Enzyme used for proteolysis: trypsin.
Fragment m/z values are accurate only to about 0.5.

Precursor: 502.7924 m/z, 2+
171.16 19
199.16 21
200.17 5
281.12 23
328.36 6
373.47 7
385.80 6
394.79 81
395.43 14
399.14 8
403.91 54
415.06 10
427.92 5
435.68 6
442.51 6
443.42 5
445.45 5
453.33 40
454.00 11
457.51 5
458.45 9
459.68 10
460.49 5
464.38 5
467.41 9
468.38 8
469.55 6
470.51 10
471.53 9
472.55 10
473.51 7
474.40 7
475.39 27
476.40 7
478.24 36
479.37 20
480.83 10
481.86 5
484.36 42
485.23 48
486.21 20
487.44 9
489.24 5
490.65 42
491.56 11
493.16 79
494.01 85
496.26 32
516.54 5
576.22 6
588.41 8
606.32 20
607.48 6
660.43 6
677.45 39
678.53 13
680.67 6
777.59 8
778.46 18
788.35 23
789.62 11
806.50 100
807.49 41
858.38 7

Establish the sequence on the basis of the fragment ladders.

Precursor m/z = 502.7924, charge = 2+, neutral mass = 1003.570 Da.

y series | from C-terminus | start H2O + H+ (19.018):
y ion 478.24: +459.22 = a stretch of undetermined residues
y ion 677.45: +199.21 = possibly A + K/Q (order not shown)
y ion 806.50: +129.05 = E
End of the y ladder to MH+: 198.08 = possibly P + T, or V + V (order not shown)

Beginning at a proton (1.007), read the b ions from the N-terminus:
b2 199.16: +198.15 = possibly P + T, or V + V (order not shown)
b4 399.14: +199.98 = possibly A + E, or C + P, or L/I + S, or T + V (order not shown)
b ion 858.38: +459.24 = a stretch of undetermined residues
MH+ minus water minus the last b ion: 128.19 = K/Q

The complement of y 677.45 lies 71.01 from b 399.14: A
The complement of y 478.24 lies 128.20 from b 399.14: K/Q
The complement of y 478.24 lies 331.04 from b 858.38: a stretch of undetermined residues

From these steps alone: [198.15 Da]EA(K/Q)[331.04 Da](K/Q).

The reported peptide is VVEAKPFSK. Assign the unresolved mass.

Gap 198.15 -> VV (198.137)
Gap 331.04 -> PFS (331.153)
Peptide mass: 1003.570 Da (calculated).

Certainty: high
Assignments:
* 478.24 = y4
* 677.45 = y6
* 806.50 = y7
* 403.91 = y7²⁺
* 453.33 = y8²⁺
* 199.16 = b2
* 399.14 = b4
* 858.38 = b8
* 588.41 = y5-H2O
* 660.43 = y6-NH3
* 171.16 = a2
* 606.32 = y5 or b6-H2O
* 494.01 = parent-H2O²⁺
* 678.53 = y6+i
* 807.49 = y7+i